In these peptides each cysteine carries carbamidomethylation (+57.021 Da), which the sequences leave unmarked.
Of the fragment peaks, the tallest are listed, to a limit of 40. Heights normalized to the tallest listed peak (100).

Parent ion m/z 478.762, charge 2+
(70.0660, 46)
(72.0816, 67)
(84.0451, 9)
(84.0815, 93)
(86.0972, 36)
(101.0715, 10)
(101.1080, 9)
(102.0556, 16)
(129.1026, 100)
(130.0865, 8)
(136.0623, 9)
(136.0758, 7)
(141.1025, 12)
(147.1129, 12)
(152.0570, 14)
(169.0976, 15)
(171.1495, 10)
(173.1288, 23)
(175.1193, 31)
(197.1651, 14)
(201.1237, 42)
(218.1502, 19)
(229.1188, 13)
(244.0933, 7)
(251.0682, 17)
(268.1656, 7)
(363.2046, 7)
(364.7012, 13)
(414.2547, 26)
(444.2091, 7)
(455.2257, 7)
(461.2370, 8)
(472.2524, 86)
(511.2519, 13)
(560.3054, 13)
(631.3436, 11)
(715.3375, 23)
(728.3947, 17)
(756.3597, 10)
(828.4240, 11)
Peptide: KIQDPAER
Assignment confidence: very likely
Mods: none | Theoretical neutral mass: 955.5087 Da | Cleavages seen: 4 of 7 | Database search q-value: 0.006
What each peak is: 84.0815 immonium K-NH3; 472.2524 y4; 70.0660 immonium P; 86.0972 immonium L/I; 175.1193 y1; 715.3375 y6; 102.0556 immonium E; 828.4240 y7; 101.0715 immonium Q; 101.1080 a1; 84.0451 immonium E-H2O; 455.2257 y4-NH3

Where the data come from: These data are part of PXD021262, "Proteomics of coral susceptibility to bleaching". Proteolysis was carried out with trypsin. Acquisition: HCD on Q Exactive.